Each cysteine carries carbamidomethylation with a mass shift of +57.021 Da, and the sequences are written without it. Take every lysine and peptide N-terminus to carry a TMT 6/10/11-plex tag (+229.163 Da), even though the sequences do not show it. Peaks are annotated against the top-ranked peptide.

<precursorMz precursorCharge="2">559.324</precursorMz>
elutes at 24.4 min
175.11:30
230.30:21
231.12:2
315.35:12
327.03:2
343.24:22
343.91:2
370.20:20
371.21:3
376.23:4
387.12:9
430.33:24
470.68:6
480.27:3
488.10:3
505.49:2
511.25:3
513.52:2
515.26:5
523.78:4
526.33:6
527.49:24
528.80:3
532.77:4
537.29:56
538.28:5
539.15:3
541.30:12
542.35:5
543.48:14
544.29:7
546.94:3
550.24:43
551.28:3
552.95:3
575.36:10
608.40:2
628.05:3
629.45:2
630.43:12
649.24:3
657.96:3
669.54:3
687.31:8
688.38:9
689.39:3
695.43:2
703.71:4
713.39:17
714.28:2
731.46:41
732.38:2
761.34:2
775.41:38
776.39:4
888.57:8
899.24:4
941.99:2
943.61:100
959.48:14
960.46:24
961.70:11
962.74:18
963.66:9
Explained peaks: y1 at 175.11; a1 at 315.35; b1 at 343.24; y3-NH3 at 370.20; y3-NH3 iso1 at 371.21; y3 at 387.12; b2 at 430.33; b3 at 543.48; p-H2O 2+ at 550.24; y5 at 575.36; b4 at 630.43; y6 at 688.38; y6 iso1 at 689.39; b5-H2O at 713.39; b5-H2O iso1 at 714.28; b5 at 731.46; b5 iso1 at 732.38; y7 at 775.41; y7 iso1 at 776.39; b7 at 943.61
Putative IDs:
1) LSISTPDR (very strong)
Mods: only the fixed ones; Intensity explained: 57%; Bond coverage: 6 of 7; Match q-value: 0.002; Source protein: DIS3-like exonuclease 2 (Dis3l2, Q8CI75); Precursor neutral mass: 1116.633 Da

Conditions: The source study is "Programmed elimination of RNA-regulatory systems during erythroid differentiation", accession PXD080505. Species listed for the study: Homo sapiens and Mus musculus. Experimental condition: material: sorted blood reticulocytes; method: TMT multiplexed, SPS-MS3 with FAIMS; fraction: BPRP fraction 07. The digesting enzyme was trypsin. Fragmentation method: CID. Fragments were measured at unit resolution, so match them within 0.5 m/z.